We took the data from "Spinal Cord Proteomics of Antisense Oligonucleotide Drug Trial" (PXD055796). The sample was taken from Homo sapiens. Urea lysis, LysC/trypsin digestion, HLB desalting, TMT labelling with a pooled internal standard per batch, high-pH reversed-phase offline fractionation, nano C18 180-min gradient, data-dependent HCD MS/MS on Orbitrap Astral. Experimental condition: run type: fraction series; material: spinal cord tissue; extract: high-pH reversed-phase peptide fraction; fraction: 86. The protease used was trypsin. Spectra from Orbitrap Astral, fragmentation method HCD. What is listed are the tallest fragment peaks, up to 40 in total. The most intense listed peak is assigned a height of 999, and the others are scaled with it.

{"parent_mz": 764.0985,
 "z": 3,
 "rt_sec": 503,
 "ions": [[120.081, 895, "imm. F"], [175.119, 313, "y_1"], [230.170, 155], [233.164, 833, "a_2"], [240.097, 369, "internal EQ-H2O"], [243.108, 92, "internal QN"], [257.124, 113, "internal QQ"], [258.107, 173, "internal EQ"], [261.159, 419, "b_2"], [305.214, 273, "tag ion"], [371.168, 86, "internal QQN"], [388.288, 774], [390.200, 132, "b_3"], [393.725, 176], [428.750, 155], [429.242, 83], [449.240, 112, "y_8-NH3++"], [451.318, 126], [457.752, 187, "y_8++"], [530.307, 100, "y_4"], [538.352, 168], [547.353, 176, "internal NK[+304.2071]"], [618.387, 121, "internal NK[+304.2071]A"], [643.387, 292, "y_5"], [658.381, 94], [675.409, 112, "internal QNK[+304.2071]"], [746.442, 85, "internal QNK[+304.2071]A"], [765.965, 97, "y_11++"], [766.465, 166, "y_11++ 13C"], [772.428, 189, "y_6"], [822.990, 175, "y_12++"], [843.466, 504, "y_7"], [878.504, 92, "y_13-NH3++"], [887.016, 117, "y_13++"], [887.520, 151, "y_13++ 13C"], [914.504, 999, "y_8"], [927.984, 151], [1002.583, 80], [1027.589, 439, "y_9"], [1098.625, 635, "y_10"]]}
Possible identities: {"FLEQQNK[+304.2071]ALAAELNQLR": "firm"}
Mods: a TMTpro tag on K7 | Chemical formula: C95[13C]7H169N27[15N]2O30 | Monoisotopic mass: 2289.2766 Da | Mass error: -1.3 ppm | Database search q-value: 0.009 | Species: Homo sapiens | Precursor neutral mass: 2289.274 Da | Order taken from the database: F1-L2, N14-L16